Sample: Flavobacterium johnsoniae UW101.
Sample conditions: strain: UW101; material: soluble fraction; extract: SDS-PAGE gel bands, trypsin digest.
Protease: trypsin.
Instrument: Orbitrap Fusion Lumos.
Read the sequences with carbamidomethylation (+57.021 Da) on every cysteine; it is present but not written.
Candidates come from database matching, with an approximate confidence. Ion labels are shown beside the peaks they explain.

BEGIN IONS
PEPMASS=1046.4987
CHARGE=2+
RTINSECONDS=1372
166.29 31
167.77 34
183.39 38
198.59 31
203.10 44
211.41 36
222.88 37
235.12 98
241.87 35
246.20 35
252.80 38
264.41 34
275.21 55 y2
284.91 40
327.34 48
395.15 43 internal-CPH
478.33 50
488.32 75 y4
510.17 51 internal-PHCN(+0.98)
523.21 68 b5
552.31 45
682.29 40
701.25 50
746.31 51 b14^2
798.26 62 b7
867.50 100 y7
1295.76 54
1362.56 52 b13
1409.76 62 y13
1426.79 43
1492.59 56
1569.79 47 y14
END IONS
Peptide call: GACPHCN(+0.98)GLGTVHEINVKK
Match probability: 0.85
Also possible: none in contention
PTMs: deamidation on N7 | Formula: C87H142N28O28S2 | Theoretical neutral mass: 2090.9990 Da | Share of listed intensity explained: 42% | Backbone bonds with an ion: 8 of 18 | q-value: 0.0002 | Measured neutral mass: 2090.983 Da